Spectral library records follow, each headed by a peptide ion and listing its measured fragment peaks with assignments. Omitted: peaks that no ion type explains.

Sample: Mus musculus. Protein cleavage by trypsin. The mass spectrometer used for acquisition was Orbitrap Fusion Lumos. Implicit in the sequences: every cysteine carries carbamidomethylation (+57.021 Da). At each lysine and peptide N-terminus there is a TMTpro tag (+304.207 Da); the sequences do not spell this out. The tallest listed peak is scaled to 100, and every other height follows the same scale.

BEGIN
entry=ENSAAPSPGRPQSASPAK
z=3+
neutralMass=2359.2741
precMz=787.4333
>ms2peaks
	{305.215, 27} cleaved tag
	{406.265, 9} a1
	{434.259, 50} b1
	{451.325, 47} y1
	{548.299, 28} b2
	{607.336, 15} a3
	{619.415, 57} y3
	{635.334, 45} b3
	{700.405, 8} y11^2
	{706.378, 62} b4
	{777.410, 100} b5
	{783.925, 9} y13-NH3^2
	{792.447, 37} y13^2
	{827.957, 19} y14^2
	{864.518, 16} y6
	{961.494, 19} b7
	{964.031, 13} y17^2
	{1089.625, 28} y8
	{1399.800, 10} y11
	{1583.897, 25} y13
END
Match confidence: 99%